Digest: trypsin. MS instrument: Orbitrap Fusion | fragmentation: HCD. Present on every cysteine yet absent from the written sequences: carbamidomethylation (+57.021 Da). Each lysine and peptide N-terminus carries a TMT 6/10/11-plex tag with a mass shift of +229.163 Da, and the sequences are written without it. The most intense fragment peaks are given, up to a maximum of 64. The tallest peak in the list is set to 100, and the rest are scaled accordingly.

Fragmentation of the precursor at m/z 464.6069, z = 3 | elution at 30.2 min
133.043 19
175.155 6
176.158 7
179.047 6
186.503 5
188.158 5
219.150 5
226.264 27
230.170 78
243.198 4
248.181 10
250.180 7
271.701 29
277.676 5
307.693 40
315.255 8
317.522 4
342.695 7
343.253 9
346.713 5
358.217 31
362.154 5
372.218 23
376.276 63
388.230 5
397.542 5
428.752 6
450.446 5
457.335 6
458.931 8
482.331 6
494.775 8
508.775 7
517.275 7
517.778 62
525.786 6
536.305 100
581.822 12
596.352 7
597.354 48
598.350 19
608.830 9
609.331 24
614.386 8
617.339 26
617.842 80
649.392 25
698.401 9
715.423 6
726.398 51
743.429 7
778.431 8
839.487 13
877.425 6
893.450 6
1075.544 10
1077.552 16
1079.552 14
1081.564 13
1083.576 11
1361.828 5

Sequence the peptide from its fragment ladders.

The precursor m/z of 464.6069 at charge 3+ translates to a neutral mass of 1390.799 Da.

Start at 19.018 (water plus a proton) and follow the y series from the C-terminus:
y1 376.276: +357.258 = K(+229.16)
y2 536.305: +160.029 = C(+57.02)
y3 649.392: +113.087 = L/I
y4 778.431: +129.039 = E
y5 893.450: +115.019 = D
Gap between the last y ion and the whole peptide (MH+): 498.36 = possibly L/I + R, after taking off the terminal +229.16

From a start of one proton (1.007), the b ions read from the N-terminal end:
b1 343.253: +342.246 = L/I with the terminal +229.16
b3 614.386: +271.133 = possibly D + R
b4 743.429: +129.043 = E
Mass difference, last b ion to MH+ minus H2O: 630.37 = unidentified residues

From b 343.253, y 893.450 and the neutral mass: 156.11 = R

The matching peptide is IRDELCK; 1390.801 Da is its calculated mass. Telling L from I takes more than these masses.

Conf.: very strong, 99%
Interpreted peaks: 133.043 is immonium C(cam); 230.170 is intact tag; 250.180 is b2++; 307.693 is b3++; 315.255 is a1; 343.253 is b1; 372.218 is b4++; 376.276 is y1; 428.752 is b5++; 458.931 is parent-NH3+++; 482.331 is b2-NH3; 508.775 is b6++; 536.305 is y2; 597.354 is b3-NH3; 614.386 is b3; 649.392 is y3; 726.398 is b4-NH3; 743.429 is b4; 778.431 is y4; 839.487 is b5-NH3; 893.450 is y5